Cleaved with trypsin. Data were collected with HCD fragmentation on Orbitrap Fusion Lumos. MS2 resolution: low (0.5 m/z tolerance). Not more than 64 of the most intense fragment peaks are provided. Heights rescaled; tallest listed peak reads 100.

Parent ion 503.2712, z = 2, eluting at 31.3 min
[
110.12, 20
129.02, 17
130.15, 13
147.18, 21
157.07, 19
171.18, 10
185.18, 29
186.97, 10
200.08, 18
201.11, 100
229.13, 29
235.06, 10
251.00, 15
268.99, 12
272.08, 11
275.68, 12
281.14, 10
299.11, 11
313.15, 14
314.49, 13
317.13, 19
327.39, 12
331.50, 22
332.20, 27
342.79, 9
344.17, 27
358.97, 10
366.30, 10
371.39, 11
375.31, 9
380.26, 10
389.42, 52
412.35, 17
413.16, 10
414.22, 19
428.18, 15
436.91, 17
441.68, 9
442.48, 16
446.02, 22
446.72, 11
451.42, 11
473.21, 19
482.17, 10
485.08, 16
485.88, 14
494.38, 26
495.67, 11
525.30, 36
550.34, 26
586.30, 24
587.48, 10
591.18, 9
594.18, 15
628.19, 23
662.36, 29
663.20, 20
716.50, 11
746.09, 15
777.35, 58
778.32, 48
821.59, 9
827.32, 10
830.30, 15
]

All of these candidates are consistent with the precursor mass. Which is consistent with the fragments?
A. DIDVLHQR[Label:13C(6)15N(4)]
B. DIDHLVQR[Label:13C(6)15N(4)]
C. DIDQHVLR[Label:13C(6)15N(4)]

B
b and y ions that find a matching peak: 10 for A, 13 for B and 9 for C.

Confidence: firm, 99%
Identified fragments:
| m/z | ion |
|---|---|
| 110.12 | imm. H |
| 185.18 | y1 |
| 201.11 | a2 |
| 229.13 | b2 |
| 313.15 | y2 |
| 344.17 | b3 |
| 389.42 | y6++ |
| 412.35 | y3 |
| 494.38 | prec-H2O++ |
| 525.30 | y4 |
| 594.18 | b5 |
| 662.36 | y5 |
| 777.35 | y6 |